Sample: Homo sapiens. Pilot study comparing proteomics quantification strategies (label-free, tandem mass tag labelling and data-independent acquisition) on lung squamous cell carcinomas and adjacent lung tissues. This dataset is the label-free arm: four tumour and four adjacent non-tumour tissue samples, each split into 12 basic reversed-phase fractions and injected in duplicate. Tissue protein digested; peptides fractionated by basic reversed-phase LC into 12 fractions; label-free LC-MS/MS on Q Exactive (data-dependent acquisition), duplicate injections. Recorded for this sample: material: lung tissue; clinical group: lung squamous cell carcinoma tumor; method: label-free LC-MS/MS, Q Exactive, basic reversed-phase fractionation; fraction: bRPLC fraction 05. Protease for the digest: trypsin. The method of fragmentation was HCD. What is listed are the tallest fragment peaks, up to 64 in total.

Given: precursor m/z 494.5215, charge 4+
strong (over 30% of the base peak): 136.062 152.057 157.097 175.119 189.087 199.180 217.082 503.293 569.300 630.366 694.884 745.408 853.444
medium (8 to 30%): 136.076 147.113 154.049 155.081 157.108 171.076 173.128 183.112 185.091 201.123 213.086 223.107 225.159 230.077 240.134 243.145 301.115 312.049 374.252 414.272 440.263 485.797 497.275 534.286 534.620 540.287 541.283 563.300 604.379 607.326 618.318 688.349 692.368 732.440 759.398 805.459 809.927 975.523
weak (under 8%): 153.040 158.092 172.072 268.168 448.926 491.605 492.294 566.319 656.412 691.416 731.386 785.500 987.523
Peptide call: (+43.01)-LLSETEKRPFIDEAKR [99%]
Precursor error: +1.7 ppm | Bonds covered: 12 of 15 | Protein match: Transcription factor SOX-2 (SOX2, P48431) | Species: Homo sapiens | Observed mass: 1974.057 Da | Order taken from the database: P9-I11, A14-K15
Matched peaks:
- y(1) +R, 175.12
- y(3) +AK, 374.25
- y(4) +E, 503.29
- y(5) +D, 618.32
- y(8) +PFI, 975.52
- y(9)^2 +R, 566.32
- y(10)^2 +K, 630.37
- y(11)^2 +E, 694.88
- y(12)^2 +T, 745.41
- y(12)^3, 497.28
- y(13)^2 +E, 809.93
- y(13)^3, 540.29
- y(14)^2 +S, 853.44
- y(14)^3, 569.30
- b(1) +(+43.01)-L, 157.10
- b(12)^3, 491.61
- b(13)^3 +E, 534.62
- y(1)-H2O, 157.11
- y(1)-NH3, 158.09
- y(4)-H2O^2, 243.15
- LS-CO internal, 173.13
- LS-H2O internal, 183.11
- SE-CO internal, 189.09
- LS internal, 201.12
- SE internal, 217.08